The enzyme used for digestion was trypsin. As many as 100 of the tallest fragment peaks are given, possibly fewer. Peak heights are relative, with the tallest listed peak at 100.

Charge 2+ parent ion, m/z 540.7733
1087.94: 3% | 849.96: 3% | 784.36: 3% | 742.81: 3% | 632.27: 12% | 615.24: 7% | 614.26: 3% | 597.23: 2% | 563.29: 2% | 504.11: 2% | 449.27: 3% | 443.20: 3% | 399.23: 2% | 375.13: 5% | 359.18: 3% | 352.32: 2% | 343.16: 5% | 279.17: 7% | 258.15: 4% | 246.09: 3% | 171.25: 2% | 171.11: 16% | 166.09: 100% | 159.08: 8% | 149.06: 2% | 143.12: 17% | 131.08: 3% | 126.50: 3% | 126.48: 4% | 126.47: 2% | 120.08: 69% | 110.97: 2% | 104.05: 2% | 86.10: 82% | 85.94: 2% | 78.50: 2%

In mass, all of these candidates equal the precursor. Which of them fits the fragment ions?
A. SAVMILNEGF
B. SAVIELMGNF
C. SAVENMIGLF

C: SAVENMIGLF.

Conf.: 0.99
What each peak is: y1 at 166.09 | y2 at 279.17 | y4 at 449.27 | b2 at 159.08 | b3 at 258.15 | b6 at 632.27 | b6-H2O at 614.26 | b6-NH3 at 615.24 | b8-H2O at 784.36 | a2 at 131.08 | AV-CO internal at 143.12 | AV internal at 171.11 | NM internal at 246.09 | VEN internal at 343.16 | NMI internal at 359.18 | ENM internal at 375.13 | immonium L/I at 86.10 | immonium M at 104.05 | immonium F at 120.08